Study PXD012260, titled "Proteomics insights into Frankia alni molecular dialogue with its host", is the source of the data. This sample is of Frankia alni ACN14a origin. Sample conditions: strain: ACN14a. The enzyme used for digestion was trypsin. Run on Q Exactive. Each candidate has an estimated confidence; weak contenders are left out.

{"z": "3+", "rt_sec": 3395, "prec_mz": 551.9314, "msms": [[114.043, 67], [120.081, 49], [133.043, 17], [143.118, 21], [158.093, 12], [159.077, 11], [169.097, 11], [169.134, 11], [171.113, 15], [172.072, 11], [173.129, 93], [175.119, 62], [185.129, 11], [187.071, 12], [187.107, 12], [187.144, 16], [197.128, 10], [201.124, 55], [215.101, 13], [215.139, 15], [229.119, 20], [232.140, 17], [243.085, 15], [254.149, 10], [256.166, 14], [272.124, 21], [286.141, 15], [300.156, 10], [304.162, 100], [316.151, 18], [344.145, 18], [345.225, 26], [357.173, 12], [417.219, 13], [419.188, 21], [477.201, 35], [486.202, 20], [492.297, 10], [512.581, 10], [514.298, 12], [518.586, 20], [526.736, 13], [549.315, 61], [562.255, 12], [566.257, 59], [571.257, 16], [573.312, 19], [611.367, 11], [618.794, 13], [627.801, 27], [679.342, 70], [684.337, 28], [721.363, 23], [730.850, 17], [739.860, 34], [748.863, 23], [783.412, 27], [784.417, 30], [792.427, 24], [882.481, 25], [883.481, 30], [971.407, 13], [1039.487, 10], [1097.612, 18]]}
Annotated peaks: 175.119 is y1+ | 304.162 is y2+ | 419.188 is y3+ | 566.257 is y4+ | 679.342 is y5+ | 792.427 is y6+ | 1039.487 is y8+ | 201.124 is b2+ | 316.151 is b3+ | 158.093 is y1-NH3+ | 173.129 is a2+ | 300.156 is internal LDA | 344.145 is internal DLD | 120.081 is immonium F | 133.043 is immonium C(cam)
ID: SIDLDASC(+57.02)ILFDER (0.99)
Modifications: carbamidomethylation on C8
Elemental formula: C70H112N18O26S
Theoretical neutral mass: 1652.7716 Da
Share of listed intensity explained: 40%
Backbone bonds with an ion: 9 of 13
Protein: Transport associated protein (FRAAL6074, Q0RCX6)
Organism: Frankia alni
Precursor neutral mass: 1652.772 Da
Stretches of unproven order: S1-I2, L4-A6, S7-C8
Likely interfering peptide: VDGLAVTIVGDVLHSR, 3+, precursor 550.98. Ions: 215.101 is b2+ | 272.124 is b3+ | 611.367 is y5+ | 783.412 is y7+ | 882.481 is y8+